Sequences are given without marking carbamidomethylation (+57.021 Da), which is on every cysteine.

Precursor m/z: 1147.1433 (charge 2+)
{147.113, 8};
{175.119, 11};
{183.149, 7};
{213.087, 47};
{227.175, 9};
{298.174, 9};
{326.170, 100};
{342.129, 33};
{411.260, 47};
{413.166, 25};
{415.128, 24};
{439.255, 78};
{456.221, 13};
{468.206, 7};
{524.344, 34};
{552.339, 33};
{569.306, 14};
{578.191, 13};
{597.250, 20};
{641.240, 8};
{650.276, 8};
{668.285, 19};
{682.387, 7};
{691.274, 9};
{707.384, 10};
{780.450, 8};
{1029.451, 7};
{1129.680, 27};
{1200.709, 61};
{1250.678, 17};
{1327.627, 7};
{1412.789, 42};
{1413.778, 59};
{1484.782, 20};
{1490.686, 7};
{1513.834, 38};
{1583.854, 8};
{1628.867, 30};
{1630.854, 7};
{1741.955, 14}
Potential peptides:
  LPDLILDTPDAPVLLSNFIAR	high
Calculated mass: 2292.2729 Da
Error: -0.4 ppm
Matched intensity: 64%
Backbone bonds with an ion: 10 of 20
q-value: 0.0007
Stretches of unproven order: L1-D3, P9-D10, P12-L15, S16-A20
Ion assignments: 175.119 y1, 183.149 a2, 213.087 internal PD, 227.175 internal LI, 298.174 a3, 326.170 b3, 411.260 a4, 439.255 b4, 524.344 a5, 552.339 b5, 707.384 y6, 780.450 b7, 1129.680 y10, 1200.709 y11, 1412.789 y13, 1513.834 y14, 1628.867 y15, 1741.955 y16

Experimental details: The study covers Spodoptera frugiperda and Trichoplusia ni. The sample: strain: Sf21; material: cells; extract: tryptic peptides, high pH reversed-phase prefractionated; method: MaxQuant Andromeda peak list, HCD FTMS. Protein digestion was performed with trypsin. The software merged each recognised isotope cluster into one peak at charge 1.